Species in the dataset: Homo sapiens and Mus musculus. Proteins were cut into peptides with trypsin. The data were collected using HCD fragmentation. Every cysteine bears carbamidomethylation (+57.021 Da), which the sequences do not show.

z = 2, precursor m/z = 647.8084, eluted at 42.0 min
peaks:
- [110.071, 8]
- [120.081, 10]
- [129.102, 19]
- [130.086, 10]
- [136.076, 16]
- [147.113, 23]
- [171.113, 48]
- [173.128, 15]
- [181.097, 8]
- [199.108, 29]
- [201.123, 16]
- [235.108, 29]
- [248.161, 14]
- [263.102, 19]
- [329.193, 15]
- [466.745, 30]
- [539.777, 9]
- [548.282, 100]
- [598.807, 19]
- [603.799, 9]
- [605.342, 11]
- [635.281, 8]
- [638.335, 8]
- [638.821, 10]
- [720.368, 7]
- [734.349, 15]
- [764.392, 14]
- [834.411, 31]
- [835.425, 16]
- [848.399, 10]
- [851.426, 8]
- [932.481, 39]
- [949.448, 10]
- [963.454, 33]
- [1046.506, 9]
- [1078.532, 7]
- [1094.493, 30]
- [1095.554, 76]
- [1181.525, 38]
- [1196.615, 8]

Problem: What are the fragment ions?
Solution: 1181.53 y10, 963.45 y8, 834.41 y7, 1094.49 y9, 201.12 b2, 136.08 imm. Y, 329.19 y3, 173.13 a2, 605.34 y5, 720.37 y6

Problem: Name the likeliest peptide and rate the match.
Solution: ISMENDYLGPR
Estimated probability: 99%
Close rivals: n/a

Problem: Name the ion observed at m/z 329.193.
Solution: m/z 329.193 = y3; the last 3 residues (GPR), charge 1+.

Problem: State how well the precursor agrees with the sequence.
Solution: The theoretical m/z is 647.8084, which gives an error of -0.1 ppm.

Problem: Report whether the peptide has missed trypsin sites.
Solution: Zero missed sites.